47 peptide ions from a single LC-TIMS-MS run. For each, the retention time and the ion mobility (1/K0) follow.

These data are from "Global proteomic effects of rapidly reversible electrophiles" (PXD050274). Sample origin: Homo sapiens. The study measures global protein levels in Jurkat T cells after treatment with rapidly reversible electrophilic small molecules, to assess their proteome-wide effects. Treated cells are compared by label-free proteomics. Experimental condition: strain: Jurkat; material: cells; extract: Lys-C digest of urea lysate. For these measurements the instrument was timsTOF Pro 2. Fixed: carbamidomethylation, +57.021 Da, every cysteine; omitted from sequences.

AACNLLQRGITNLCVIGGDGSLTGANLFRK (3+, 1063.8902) RT 42.5 min; 1/K0 = 1.262
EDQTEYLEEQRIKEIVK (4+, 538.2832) RT 23.4 min; 1/K0 = 0.788
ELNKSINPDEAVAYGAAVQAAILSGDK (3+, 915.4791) RT 44.3 min; 1/K0 = 1.139
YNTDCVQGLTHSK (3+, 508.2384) RT 21.7 min; 1/K0 = 0.803
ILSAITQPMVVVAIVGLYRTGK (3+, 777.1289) RT 51.7 min; 1/K0 = 1.028
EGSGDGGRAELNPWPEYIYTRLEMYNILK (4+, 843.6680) RT 49.3 min; 1/K0 = 1.032
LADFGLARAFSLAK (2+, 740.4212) RT 40.3 min; 1/K0 = 1.074
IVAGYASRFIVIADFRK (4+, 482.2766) RT 37.1 min; 1/K0 = 0.781
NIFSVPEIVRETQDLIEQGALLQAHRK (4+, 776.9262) RT 51.5 min; 1/K0 = 0.948
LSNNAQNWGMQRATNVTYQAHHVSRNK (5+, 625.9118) RT 22.7 min; 1/K0 = 0.835
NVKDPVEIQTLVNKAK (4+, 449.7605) RT 28.5 min; 1/K0 = 0.754
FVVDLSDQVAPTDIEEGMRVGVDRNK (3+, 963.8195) RT 38.1 min; 1/K0 = 0.962
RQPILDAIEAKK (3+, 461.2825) RT 25.8 min; 1/K0 = 0.737
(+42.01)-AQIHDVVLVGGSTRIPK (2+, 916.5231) RT 35.2 min; 1/K0 = 1.184
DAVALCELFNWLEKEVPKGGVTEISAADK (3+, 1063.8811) RT 54.3 min; 1/K0 = 1.108
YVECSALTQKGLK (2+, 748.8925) RT 23.0 min; 1/K0 = 1.013
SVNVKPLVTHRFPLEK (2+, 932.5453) RT 26.8 min; 1/K0 = 1.159
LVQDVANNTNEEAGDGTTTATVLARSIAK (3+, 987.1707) RT 33.4 min; 1/K0 = 1.163
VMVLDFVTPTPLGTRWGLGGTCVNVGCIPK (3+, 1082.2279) RT 48.0 min; 1/K0 = 1.061
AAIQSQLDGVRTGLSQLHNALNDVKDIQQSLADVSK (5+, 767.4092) RT 47.6 min; 1/K0 = 0.950
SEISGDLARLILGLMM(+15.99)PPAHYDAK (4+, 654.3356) RT 53.3 min; 1/K0 = 0.908
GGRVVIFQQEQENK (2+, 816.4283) RT 23.4 min; 1/K0 = 1.014
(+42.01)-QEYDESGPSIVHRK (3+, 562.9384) RT 21.5 min; 1/K0 = 0.774
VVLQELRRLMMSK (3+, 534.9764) RT 36.1 min; 1/K0 = 0.782
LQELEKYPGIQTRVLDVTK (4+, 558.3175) RT 31.6 min; 1/K0 = 0.861
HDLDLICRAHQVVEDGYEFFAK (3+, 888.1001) RT 44.9 min; 1/K0 = 0.988
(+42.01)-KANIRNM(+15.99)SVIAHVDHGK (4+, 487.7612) RT 15.0 min; 1/K0 = 0.803
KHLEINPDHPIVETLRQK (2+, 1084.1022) RT 24.0 min; 1/K0 = 1.214
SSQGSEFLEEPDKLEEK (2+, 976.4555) RT 28.4 min; 1/K0 = 1.163
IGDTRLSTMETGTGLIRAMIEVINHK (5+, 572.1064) RT 48.6 min; 1/K0 = 0.845
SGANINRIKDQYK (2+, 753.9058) RT 18.6 min; 1/K0 = 0.995
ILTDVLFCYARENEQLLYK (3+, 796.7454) RT 46.5 min; 1/K0 = 0.986
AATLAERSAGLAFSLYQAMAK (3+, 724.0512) RT 46.8 min; 1/K0 = 0.999
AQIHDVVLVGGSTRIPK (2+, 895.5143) RT 27.0 min; 1/K0 = 1.199
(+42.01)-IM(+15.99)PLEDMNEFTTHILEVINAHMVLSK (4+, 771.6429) RT 52.6 min; 1/K0 = 0.973
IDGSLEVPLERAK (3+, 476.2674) RT 28.7 min; 1/K0 = 0.776
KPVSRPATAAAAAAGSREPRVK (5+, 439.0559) RT 16.6 min; 1/K0 = 0.753
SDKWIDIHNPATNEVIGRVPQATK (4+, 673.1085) RT 31.4 min; 1/K0 = 0.937
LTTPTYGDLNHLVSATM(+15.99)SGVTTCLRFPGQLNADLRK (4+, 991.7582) RT 42.1 min; 1/K0 = 1.101
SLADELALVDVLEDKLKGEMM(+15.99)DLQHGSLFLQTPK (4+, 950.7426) RT 52.0 min; 1/K0 = 1.098
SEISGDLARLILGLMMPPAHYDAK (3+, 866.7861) RT 55.1 min; 1/K0 = 1.011
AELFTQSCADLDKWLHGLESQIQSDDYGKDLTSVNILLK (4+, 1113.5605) RT 53.2 min; 1/K0 = 1.176
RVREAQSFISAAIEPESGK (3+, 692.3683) RT 28.7 min; 1/K0 = 0.899
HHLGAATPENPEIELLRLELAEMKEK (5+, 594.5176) RT 37.5 min; 1/K0 = 0.886
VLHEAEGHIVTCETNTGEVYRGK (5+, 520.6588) RT 21.7 min; 1/K0 = 0.842
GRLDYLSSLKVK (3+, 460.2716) RT 28.9 min; 1/K0 = 0.775
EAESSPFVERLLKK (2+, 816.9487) RT 30.7 min; 1/K0 = 1.085